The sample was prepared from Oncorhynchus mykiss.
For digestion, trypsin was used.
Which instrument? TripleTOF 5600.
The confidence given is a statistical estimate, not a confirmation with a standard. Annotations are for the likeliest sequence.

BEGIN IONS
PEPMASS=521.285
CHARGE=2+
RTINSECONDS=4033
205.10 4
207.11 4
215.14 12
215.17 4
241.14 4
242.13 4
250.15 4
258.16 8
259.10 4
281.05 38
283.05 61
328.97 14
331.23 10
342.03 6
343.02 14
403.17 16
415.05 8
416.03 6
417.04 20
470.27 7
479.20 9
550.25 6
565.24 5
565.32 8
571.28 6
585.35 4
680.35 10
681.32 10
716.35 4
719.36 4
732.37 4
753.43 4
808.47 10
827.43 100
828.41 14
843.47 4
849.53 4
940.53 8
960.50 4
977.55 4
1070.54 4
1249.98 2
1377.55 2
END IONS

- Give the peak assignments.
  m/z 565.32: y5
m/z 680.35: y6 +D
m/z 827.43: y7 +F
m/z 940.53: y8 +I
m/z 215.14: b2 +TI

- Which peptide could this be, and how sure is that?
  * TIFDFSAIK - 0.95

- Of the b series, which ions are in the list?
  b2.

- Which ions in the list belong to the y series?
  y5, y6, y7 and y8.

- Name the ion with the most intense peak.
  m/z 827.43 corresponds to y7, i.e. the last 7 residues (FDFSAIK), charge 1+.